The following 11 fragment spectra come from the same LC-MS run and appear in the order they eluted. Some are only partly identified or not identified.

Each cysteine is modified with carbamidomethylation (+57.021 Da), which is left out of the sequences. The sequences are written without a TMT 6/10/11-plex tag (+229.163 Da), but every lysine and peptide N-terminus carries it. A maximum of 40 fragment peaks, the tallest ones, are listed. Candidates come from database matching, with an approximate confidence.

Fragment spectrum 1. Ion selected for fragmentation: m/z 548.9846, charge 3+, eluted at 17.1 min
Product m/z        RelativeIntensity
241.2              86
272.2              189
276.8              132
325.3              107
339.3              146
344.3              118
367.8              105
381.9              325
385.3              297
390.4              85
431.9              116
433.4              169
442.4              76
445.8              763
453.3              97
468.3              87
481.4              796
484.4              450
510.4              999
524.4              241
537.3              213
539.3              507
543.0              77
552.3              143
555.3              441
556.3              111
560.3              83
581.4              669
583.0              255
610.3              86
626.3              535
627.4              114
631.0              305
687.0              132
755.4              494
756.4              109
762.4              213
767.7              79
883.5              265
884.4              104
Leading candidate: NHAPLQEAAVIPR (confidence 99%)
Error: +0.6 ppm
Bond coverage: 11 of 12
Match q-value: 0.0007
Measured neutral mass: 1643.932 Da
Peak labels:
272.2: y_2
385.3: y_3
484.4: y_4
555.3: y_5
626.3: y_6
755.4: y_7
883.5: y_8
442.4: y_8^2
583.0: y_11^2
344.3: b_1
241.2: b_2^2
552.3: b_3
276.8: b_3^2
325.3: b_4^2
762.4: b_5
381.9: b_5^2
445.8: b_6^2
510.4: b_7^2
581.4: b_9^2
631.0: b_10^2
433.4: y_8-H2O^2
453.3: a_2
543.0: precursor-H2O^3
556.3: y_5 isotope
627.4: y_6 isotope
756.4: y_7 isotope
884.4: y_8 isotope

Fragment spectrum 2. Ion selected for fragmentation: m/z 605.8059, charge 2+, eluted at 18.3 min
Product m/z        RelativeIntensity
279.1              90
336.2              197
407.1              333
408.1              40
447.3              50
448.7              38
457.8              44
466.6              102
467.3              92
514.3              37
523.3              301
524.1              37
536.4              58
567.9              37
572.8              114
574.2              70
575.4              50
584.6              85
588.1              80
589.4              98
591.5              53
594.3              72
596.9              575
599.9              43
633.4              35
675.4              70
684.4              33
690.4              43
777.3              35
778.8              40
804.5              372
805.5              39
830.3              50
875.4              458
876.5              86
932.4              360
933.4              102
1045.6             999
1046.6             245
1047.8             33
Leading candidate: AICTEAGLM[+15.9949] (confidence 99%)
Error: +3.0 ppm
Bond coverage: 5 of 8
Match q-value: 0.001
Measured neutral mass: 1209.597 Da
Peak labels:
279.1: y_2
336.2: y_3
407.1: y_4
536.4: y_5
675.4: b_4
804.5: b_5
875.4: b_6
932.4: b_7
1045.6: b_8
596.9: precursor-H2O^2
408.1: y_4 isotope
805.5: b_5 isotope
876.5: b_6 isotope
933.4: b_7 isotope
1046.6: b_8 isotope

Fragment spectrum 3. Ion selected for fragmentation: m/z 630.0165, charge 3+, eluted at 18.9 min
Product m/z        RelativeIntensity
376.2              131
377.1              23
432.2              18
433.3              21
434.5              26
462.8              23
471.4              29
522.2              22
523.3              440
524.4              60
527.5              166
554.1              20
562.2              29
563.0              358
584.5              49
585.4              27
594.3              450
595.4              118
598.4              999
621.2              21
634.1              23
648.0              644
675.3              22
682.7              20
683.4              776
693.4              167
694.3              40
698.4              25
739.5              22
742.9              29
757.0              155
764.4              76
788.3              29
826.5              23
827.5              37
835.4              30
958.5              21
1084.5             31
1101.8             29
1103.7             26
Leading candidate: GSHLDQGEAAVAFK (confidence 99%)
Error: +1.1 ppm
Bond coverage: 8 of 13
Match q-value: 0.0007
Measured neutral mass: 1887.028 Da
Peak labels:
376.2: y_1
523.3: y_2
594.3: y_3
693.4: y_4
764.4: y_5
835.4: y_6
739.5: b_5
462.8: b_7^2
527.5: b_8^2
563.0: b_9^2
598.4: b_10^2
648.0: b_11^2
683.4: b_12^2
757.0: b_13^2
377.1: y_1 isotope
524.4: y_2 isotope
595.4: y_3 isotope
694.3: y_4 isotope

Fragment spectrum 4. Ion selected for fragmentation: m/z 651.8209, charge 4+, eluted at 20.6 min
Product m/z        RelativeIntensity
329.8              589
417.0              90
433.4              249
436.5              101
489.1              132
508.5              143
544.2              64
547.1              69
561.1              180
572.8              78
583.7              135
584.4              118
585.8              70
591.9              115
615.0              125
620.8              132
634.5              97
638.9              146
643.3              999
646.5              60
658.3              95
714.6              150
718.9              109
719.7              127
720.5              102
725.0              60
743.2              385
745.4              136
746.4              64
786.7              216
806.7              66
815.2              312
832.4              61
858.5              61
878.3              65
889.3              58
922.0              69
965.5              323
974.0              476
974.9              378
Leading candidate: LSSEVSGSGSGNFGEEGNPQGK with a sodium ion in place of a proton (+21.982 Da) (unlocalised) (confidence 90%)
Measured neutral mass: 2603.254 Da
Peak labels:
433.4: y_2
561.1: y_3
658.3: y_4
329.8: y_4^2
583.7: y_9^2
714.6: y_11^2
743.2: y_12^2
786.7: y_13^2
815.2: y_14^2
858.5: y_15^2
745.4: b_5
832.4: b_6
889.3: b_7
719.7: b_13^2
974.0: b_18^2
544.2: y_3-NH3
746.4: b_5 isotope

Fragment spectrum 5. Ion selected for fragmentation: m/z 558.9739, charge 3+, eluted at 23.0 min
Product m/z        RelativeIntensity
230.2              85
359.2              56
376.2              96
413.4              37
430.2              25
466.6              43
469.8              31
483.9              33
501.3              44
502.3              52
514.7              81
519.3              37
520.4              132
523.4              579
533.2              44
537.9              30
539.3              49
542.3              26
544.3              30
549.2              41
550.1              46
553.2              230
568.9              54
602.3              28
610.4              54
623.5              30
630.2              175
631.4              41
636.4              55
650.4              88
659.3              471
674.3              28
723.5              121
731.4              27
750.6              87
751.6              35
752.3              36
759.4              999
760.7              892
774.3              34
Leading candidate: no confident match
Measured neutral mass: 1673.900 Da

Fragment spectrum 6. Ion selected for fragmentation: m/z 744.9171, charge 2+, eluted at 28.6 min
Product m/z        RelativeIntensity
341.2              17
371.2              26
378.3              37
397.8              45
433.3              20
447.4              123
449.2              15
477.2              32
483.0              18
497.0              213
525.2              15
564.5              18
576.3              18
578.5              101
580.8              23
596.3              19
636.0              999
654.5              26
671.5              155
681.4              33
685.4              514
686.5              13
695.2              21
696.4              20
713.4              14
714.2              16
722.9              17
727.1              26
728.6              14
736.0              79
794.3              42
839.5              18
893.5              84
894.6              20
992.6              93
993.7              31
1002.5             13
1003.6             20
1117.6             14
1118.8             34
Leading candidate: GTHGVIVVYDVT (confidence 99%)
Error: +0.6 ppm
Bond coverage: 7 of 11
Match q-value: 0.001
Measured neutral mass: 1487.820 Da
Peak labels:
695.2: y_6
681.4: b_5
794.3: b_6
397.8: b_6^2
893.5: b_7
447.4: b_7^2
992.6: b_8
578.5: b_9^2
636.0: b_10^2
685.4: b_11^2
497.0: y_4 or b_8^2
736.0: precursor-H2O^2
894.6: b_7 isotope
993.7: b_8 isotope

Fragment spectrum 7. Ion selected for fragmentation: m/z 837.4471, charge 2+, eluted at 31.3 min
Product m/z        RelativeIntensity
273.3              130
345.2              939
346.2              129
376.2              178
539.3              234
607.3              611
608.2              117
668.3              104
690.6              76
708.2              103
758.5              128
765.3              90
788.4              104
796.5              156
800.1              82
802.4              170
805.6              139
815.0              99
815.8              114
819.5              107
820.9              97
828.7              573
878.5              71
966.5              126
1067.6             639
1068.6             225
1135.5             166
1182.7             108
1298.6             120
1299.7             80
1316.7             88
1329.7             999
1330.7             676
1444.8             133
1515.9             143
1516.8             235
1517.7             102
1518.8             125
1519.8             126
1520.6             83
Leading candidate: N[+0.9840]FDTGLQEYK (confidence 99%)
Error: +4.9 ppm
Bond coverage: 9 of 9
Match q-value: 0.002
Measured neutral mass: 1672.880 Da
Peak labels:
376.2: y_1
539.3: y_2
668.3: y_3
796.5: y_4
966.5: y_6
1067.6: y_7
1182.7: y_8
1329.7: y_9
345.2: b_1
607.3: b_3
708.2: b_4
765.3: b_5
878.5: b_6
1135.5: b_8
1298.6: b_9
828.7: precursor-H2O^2
608.2: b_3 isotope
1068.6: y_7 isotope
1299.7: b_9 isotope
1330.7: y_9 isotope

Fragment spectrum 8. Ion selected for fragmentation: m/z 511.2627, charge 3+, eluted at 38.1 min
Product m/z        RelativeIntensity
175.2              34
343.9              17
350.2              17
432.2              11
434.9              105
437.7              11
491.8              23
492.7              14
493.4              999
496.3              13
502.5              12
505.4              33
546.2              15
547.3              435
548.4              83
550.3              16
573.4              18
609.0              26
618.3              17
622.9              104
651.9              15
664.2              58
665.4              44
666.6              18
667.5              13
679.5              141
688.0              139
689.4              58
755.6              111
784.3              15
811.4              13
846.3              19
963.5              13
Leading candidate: MADALDNYVIR, carrying a sodium ion in place of a proton (+21.982 Da) at an undetermined site (confidence 90%)
Measured neutral mass: 1530.766 Da
Peak labels:
175.2: y_1
664.2: y_5
493.4: y_8^2
432.2: b_2
547.3: b_3
434.9: b_6^2
491.8: b_7^2
622.9: b_9^2
679.5: b_10^2
505.4: precursor-H2O^3
548.4: b_3 isotope

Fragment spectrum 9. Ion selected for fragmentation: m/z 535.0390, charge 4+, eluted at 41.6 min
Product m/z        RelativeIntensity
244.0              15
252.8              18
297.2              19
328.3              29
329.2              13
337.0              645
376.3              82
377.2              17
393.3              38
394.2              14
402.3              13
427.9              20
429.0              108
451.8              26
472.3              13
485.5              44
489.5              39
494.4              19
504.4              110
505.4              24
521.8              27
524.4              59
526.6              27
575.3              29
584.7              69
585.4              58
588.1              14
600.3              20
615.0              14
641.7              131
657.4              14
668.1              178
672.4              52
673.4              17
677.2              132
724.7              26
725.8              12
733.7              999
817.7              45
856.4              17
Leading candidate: LEQGQAIDDLMPAQK + a sodium ion in place of a proton (+21.982 Da) (site open) (confidence 90%)
Measured neutral mass: 2136.127 Da
Peak labels:
376.3: y_1
504.4: y_2
575.3: y_3
672.4: y_4
337.0: y_4^2
584.7: y_8^2
641.7: y_9^2
677.2: y_10^2
600.3: b_3
429.0: b_6^2
485.5: b_7^2
733.7: b_11^2
668.1: b_10^2 or y_10-H2O^2
377.2: y_1 isotope
505.4: y_2 isotope
673.4: y_4 isotope

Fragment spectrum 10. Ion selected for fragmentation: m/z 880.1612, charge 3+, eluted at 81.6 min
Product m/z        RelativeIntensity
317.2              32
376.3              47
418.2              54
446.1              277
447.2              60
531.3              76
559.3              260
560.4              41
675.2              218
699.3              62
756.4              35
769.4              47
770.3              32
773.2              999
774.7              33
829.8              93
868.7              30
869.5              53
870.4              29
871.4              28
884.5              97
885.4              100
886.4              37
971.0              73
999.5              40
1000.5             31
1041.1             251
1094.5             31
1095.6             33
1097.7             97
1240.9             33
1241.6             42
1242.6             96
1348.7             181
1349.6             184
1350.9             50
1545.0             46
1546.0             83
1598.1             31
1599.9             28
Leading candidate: SELPLDPLPVPTEEGNPLLK with a sodium ion in place of a proton (+21.982 Da) (unlocalised) (confidence 90%)
Measured neutral mass: 2637.462 Da
Peak labels:
376.3: y_1
699.3: y_4
999.5: y_7
1348.7: y_10
675.2: y_10^2
1545.0: y_12
773.2: y_12^2
829.8: y_13^2
1041.1: y_17^2
317.2: b_1
446.1: b_2
559.3: b_3
769.4: b_5
884.5: b_6
1094.5: b_8
885.4: b_14^2
418.2: a_2
531.3: a_3
447.2: b_2 isotope
560.4: b_3 isotope
1000.5: y_7 isotope
1349.6: y_10 isotope

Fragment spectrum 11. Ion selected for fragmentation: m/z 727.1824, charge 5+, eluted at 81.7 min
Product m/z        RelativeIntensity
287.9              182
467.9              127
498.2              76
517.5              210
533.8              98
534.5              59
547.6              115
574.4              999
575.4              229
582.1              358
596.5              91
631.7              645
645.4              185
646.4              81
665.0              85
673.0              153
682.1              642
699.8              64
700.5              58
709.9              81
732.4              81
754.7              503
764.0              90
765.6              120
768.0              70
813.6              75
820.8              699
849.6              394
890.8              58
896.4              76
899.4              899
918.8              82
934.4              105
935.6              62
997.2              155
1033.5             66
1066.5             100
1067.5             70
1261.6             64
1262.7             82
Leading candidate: EEGPYEVEVTYDGVPVPGSPFPLEAVAPTK (confidence 90%)
Error: +0.1 ppm
Bond coverage: 10 of 29
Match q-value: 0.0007
Measured neutral mass: 3630.876 Da
Peak labels:
574.4: y_3
287.9: y_3^2
645.4: y_4
699.8: y_11^2
918.8: y_16^2
934.4: b_6
467.9: b_6^2
1033.5: b_7
582.1: b_8^2
1261.6: b_9
682.1: b_10^2
849.6: b_13^2
820.8: y_14^2 or b_12^2
575.4: y_3 isotope
646.4: y_4 isotope
935.6: b_6 isotope

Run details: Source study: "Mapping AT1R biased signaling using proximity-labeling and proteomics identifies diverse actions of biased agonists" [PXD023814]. The sample originates from Homo sapiens. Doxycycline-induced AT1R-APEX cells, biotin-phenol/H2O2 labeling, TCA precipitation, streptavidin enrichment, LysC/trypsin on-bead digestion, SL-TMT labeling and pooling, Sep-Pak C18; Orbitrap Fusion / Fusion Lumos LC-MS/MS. Conditions of this sample: material: cells (streptavidin-enriched proximity-labeled proteins); genotype: doxycycline-inducible AT1R-APEX overexpression; extract: biotin-streptavidin enrichment; method: TMT multiplexed labeling, Orbitrap. The sample was digested using trypsin. Note that fragmentation was by CID. Fragments were measured at unit resolution, so match them within 0.5 m/z.